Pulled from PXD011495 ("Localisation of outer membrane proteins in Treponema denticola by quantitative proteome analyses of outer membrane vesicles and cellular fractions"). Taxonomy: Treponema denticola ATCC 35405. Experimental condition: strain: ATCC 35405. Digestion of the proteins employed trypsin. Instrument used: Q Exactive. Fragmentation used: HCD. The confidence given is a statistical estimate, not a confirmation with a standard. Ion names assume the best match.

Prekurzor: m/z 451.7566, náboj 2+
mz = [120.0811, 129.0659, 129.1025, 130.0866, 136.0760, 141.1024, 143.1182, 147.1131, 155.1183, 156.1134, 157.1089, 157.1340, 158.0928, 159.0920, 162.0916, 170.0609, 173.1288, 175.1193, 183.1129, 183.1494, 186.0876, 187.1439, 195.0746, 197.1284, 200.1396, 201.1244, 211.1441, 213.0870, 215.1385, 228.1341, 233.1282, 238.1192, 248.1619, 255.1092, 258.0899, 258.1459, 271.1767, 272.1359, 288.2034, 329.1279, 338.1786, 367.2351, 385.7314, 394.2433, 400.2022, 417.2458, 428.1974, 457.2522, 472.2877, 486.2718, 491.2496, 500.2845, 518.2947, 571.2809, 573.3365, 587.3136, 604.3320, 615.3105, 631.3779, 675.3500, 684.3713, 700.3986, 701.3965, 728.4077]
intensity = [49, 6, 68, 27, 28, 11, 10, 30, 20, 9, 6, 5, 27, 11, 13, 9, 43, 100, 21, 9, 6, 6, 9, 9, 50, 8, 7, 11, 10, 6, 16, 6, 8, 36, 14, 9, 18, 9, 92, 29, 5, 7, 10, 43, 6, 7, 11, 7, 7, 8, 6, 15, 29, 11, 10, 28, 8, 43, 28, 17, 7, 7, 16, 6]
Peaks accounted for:
175.1193 y_1 +R
288.2034 y_2 +I
417.2458 y_3 +E
518.2947 y_4 +T
631.3779 y_5 +L
394.2433 y_6^2+ +R
272.1359 b_2 +DR
486.2718 b_4 +LT
615.3105 b_5 +E
157.1089 y_1-H2O
158.0928 y_1-NH3
271.1767 y_2-NH3
500.2845 y_4-H2O
385.7314 y_6-NH3^2+
255.1092 b_2-NH3
587.3136 a_5
Sequence: DRLTEIR
Conf.: 0.99
Mods: none
Calculated mass: 901.4981 Da
Mass error: +0.6 ppm
Share of listed intensity explained: 41%
Bond coverage: 6 of 6
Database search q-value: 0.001
Protein match: Lipoprotein, putative (TDE_2662, Q73JB3)
Location: 92-98
Species: Treponema denticola
Order taken from the database: none